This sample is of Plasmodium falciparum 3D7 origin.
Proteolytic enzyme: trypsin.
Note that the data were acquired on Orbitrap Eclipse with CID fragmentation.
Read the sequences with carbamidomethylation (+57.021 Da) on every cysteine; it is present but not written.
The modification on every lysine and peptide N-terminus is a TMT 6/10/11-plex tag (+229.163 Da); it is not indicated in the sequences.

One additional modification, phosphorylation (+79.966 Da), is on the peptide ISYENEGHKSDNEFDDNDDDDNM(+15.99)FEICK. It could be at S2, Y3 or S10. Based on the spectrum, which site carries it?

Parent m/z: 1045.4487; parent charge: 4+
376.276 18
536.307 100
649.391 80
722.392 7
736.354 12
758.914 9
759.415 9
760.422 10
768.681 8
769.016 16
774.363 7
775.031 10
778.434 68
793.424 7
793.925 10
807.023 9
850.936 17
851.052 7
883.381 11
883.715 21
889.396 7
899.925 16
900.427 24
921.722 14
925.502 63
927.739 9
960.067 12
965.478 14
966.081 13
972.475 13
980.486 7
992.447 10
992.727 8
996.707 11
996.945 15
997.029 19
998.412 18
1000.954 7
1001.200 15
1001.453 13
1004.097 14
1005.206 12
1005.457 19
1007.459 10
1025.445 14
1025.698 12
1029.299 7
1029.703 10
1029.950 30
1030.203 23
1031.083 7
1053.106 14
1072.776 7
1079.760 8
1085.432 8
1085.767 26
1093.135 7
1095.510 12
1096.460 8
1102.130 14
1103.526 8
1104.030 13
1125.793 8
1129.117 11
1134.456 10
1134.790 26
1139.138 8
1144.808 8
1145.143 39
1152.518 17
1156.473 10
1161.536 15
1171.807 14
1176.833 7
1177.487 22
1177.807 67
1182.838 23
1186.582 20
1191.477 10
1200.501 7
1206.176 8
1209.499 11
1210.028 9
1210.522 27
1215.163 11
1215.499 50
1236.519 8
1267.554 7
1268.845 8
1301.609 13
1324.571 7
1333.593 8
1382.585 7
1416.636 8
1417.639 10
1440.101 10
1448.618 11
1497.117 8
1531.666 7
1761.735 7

The site that agrees with b_9(2+) at 758.914, b_6 at 965.478 and y_21(3+) at 1053.106 is S10 and not Y3. Checked against b_9(2+) at 758.914, b_6 at 965.478 and y_21(3+) at 1053.106: S10 fits, no fit for S2. The modification resides on S10; written in full, ISYENEGHKS(+79.97)DNEFDDNDDDDNM(+15.99)FEICK.

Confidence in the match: 99%
Peak identities:
376.276,y_1 +K
536.307,y_2 +C
649.391,y_3 +I
778.434,y_4 +E
925.502,y_5 +F
1186.582,y_7 +NM(+15.99)
1301.609,y_8 +D
1416.636,y_9 +D
1531.666,y_10 +D
1053.106,y_21(3+)
722.392,b_4
965.478,b_6 +NE
758.914,b_9(2+) +GHK
899.925,b_11(2+) +S(+79.97)D
1152.518,b_15(2+)
768.681,b_15(3+)
1210.028,b_16(2+) +D
807.023,b_16(3+)
1324.571,b_18(2+) +ND
883.381,b_18(3+)
921.722,b_19(3+) +D
960.067,b_20(3+) +D
1497.117,b_21(2+) +D
998.412,b_21(3+)
1085.432,b_23(3+) +NM(+15.99)
1134.456,b_24(3+) +F
1215.163,b_26(3+) +EI
760.422,y_4-18
793.424,b_10-98(2+)
850.936,b_11-98(2+)
972.475,b_13-98(2+)
1103.526,b_15-98(2+)
759.415,b_9(2+) isotope
769.016,b_15(3+) isotope
793.925,b_10-98(2+) isotope
883.715,b_18(3+) isotope
900.427,b_11(2+) isotope
1085.767,b_23(3+) isotope
1104.030,b_15-98(2+) isotope
1134.790,b_24(3+) isotope
1417.639,y_9 isotope